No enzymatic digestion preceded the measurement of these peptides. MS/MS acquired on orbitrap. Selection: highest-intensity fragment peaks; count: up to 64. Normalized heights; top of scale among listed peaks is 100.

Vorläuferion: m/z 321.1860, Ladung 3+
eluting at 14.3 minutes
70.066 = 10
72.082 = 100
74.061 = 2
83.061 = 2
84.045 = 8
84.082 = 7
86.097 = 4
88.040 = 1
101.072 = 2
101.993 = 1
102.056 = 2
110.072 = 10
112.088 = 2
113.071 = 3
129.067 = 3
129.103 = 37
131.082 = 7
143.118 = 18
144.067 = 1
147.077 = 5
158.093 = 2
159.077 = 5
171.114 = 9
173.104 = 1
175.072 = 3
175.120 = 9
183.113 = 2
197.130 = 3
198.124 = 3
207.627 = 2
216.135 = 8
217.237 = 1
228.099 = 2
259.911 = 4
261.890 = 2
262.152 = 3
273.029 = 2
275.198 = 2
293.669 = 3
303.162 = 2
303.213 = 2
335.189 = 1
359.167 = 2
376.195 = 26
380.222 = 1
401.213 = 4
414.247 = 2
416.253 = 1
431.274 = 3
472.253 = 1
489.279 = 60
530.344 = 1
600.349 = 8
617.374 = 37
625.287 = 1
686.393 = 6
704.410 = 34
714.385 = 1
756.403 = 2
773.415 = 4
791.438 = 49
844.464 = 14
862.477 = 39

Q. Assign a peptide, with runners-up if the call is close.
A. VASSKINSR
Estimated confidence: 0.99
Alternatives: none

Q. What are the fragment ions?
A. 72.082 is imm. V, 84.082 is imm. K-NH3, 86.097 is imm. L/I, 112.088 is imm. R-NH3, 131.082 is AS-CO internal, 143.118 is a2, 147.077 is SS-CO internal, 158.093 is y1-NH3, 159.077 is AS internal, 171.114 is b2, 175.072 is SS internal, 175.120 is y1, 198.124 is SK-H2O internal, 216.135 is SK internal, 262.152 is y2, 359.167 is y3-NH3, 376.195 is y3, 416.253 is SSKI internal, 472.253 is y4-NH3, 489.279 is y4, 600.349 is y5-NH3, 617.374 is y5, 686.393 is y6-H2O, 704.410 is y6, 791.438 is y7, 844.464 is y8-H2O, 862.477 is y8

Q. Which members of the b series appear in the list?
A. b2.